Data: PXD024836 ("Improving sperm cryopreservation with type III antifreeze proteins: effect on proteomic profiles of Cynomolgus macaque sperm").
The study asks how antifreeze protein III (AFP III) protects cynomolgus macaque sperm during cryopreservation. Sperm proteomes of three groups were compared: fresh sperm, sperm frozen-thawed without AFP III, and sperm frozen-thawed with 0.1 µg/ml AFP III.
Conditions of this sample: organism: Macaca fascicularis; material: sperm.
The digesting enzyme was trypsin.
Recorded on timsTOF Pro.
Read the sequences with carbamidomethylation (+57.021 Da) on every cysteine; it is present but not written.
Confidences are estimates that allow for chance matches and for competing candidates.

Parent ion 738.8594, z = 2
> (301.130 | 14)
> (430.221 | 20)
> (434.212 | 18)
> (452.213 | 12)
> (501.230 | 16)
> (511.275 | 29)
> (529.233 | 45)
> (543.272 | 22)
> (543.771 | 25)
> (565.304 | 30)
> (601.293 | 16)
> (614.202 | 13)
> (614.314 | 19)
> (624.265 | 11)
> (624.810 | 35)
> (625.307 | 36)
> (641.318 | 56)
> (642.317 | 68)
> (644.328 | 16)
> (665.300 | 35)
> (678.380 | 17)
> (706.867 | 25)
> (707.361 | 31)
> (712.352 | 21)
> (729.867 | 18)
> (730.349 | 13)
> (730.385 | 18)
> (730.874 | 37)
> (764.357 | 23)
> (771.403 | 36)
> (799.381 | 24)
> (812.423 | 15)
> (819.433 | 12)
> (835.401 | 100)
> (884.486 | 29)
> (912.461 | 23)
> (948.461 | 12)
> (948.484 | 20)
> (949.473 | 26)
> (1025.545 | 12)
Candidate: LDYHIAVQNM[Oxidation]TR - 99%
Mods: oxidation on M10; Chemical formula: C63H101N19O20S; Mass error: -10.0 ppm; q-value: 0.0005; Measured neutral mass: 1475.704 Da; Order taken from the database: L1-D2, Q8-M10, T11-R12
Interpreted peaks: 835.401 = y7+ | 642.317 = b5+ | 529.233 = b4+ | 625.307 = y10++ isotope | 771.403 = y7-CH4SO+ | 665.300 = y5+ | 624.810 = y10++ | 511.275 = y9-CH4SO++ | 884.486 = y8-CH4SO+ | 543.771 = y9++ isotope | 764.357 = y6+ | 543.272 = y9++ | 948.484 = y8+ | 729.867 = prec-H2O++ | 601.293 = b10++ | 812.423 = b7+ | 730.349 = prec-NH3++
Probably mixed in: NHSIILSAPNPEGK [z=2] - 565.304 = b5+ | 641.318 = y6+ | 712.352 = y7+ | 799.381 = y8+ | 1025.545 = y10+